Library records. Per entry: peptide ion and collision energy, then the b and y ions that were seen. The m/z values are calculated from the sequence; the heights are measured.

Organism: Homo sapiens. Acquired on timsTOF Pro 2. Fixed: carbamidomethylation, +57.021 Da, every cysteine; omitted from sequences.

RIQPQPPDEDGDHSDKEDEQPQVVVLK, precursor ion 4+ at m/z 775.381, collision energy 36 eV
391.76 100 y7 2+
398.25 73 b3
623.36 87 b5
685.46 50 y6
782.51 41 y7
1019.49 75 y18 2+
1176.56 62 b10
1190.05 27 y21 2+
1238.58 94 y22 2+

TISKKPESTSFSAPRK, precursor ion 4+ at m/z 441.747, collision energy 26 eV
400.27 80 y3
447.25 47 y8 2+
471.30 29 y4
558.34 55 y5
603.81 41 y11 2+
603.82 100 b11 2+
647.34 61 b12 2+
667.86 37 y12 2+
705.40 30 y6
792.44 30 y7
893.48 20 y8
980.52 28 y9
1334.71 40 y12

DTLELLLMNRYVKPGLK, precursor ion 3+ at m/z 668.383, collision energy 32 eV
414.27 64 y4
459.21 100 b4
542.37 29 y5
572.29 32 b5
600.33 61 b10 2+
603.34 54 y10 2+
659.89 90 y11 2+
685.38 63 b6
716.43 60 y12 2+
772.97 64 y13 2+
837.49 7 y14 2+
894.03 59 y15 2+
929.02 74 b16 2+
960.60 15 y8
1318.77 30 y11

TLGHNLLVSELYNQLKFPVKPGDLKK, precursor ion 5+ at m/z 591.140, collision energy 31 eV
205.11 5 b4 2+
388.29 100 y3
393.25 46 y7 2+
409.22 29 b4
491.31 71 y9 2+
523.26 57 b5
560.34 35 y5
628.89 61 y11 2+
636.35 27 b6
657.39 62 y6
685.43 80 y12 2+
749.43 51 b7
749.46 51 y13 2+
785.49 20 y7
806.48 43 y14 2+
848.46 59 b15 2+
848.50 18 b8
884.56 18 y8
888.01 45 y15 2+
944.56 40 y16 2+
981.61 5 y9
1052.59 71 y18 2+
1128.68 11 y10
1256.77 45 y11

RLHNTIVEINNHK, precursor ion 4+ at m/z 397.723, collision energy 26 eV
261.15 6 b4 2+
270.19 61 b2
284.17 46 y2
311.67 25 b5 2+
368.22 69 b6 2+
377.70 59 y6 2+
398.21 44 y3
407.25 85 b3
417.75 68 b7 2+
427.23 25 y7 2+
482.27 63 b8 2+
512.26 90 y4
521.29 62 b4
622.34 66 b5
625.34 66 y5
735.43 55 b6
754.38 100 y6
834.49 53 b7
853.45 92 y7
963.54 27 b8

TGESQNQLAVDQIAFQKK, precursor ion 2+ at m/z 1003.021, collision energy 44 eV
503.21 79 b5
621.37 78 y5
862.51 100 y7
929.43 29 b9
977.54 35 y8
1076.61 17 y9
1502.83 18 y13

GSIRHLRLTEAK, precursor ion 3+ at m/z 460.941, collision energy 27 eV
258.14 74 b3
276.16 55 b5 2+
410.75 52 b7 2+
414.25 48 b4
551.30 15 b5
561.32 25 y5
582.34 100 b10 2+
617.85 62 b11 2+
662.40 60 y11 2+
717.43 26 y6

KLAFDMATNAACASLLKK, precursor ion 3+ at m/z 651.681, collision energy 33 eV
275.21 77 y2
313.22 24 b3
388.29 42 y3
410.24 45 y7 2+
481.28 45 y9 2+
532.27 52 b10 2+
538.30 62 y10 2+
567.78 58 b11 2+
575.32 36 b5
588.41 31 y5
624.34 29 y12 2+
659.45 47 y6
706.36 30 b6
726.83 35 b14 2+
777.40 100 b7
819.48 49 y7
820.91 60 y15 2+
856.43 22 y16 2+
878.44 31 b8
890.51 50 y8
903.97 38 b17 2+
912.97 39 y17 2+
961.55 41 y9
992.49 35 b9
1063.52 24 b10
1075.59 21 y10
1134.56 9 b11
1176.64 12 y11